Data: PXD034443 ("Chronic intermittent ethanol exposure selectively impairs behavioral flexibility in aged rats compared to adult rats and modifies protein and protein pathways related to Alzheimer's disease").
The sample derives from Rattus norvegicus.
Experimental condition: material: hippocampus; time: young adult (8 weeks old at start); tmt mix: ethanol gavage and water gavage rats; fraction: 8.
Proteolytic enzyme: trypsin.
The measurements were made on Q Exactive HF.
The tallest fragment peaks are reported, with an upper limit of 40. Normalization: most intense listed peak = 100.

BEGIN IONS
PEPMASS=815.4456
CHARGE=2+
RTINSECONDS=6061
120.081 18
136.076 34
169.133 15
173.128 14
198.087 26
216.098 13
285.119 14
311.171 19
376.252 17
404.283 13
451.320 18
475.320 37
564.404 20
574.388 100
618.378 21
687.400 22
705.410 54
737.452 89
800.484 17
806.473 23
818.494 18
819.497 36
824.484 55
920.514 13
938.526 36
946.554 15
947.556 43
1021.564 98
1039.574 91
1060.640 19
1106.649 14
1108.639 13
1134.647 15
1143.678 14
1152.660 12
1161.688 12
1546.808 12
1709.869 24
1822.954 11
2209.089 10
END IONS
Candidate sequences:
* [+304.2071]-AVVYSNTIQSIM [secure]
Modified residues: a TMTpro tag on the N-terminus
Precursor error: -0.1 ppm
Specificity: one end was not made by the enzyme
What each peak is: 574.388: b_3; 1021.564: b_7-18; 1039.574: b_7; 737.452: b_4; 824.484: b_5; 475.320: b_2; 938.526: b_6; 136.076: Y immonium; 198.087: int NT-18; 806.473: b_5-18; 376.252: b_1; 1134.647: b_8-18; 920.514: b_6-18; 216.098: int NT; 1152.660: b_8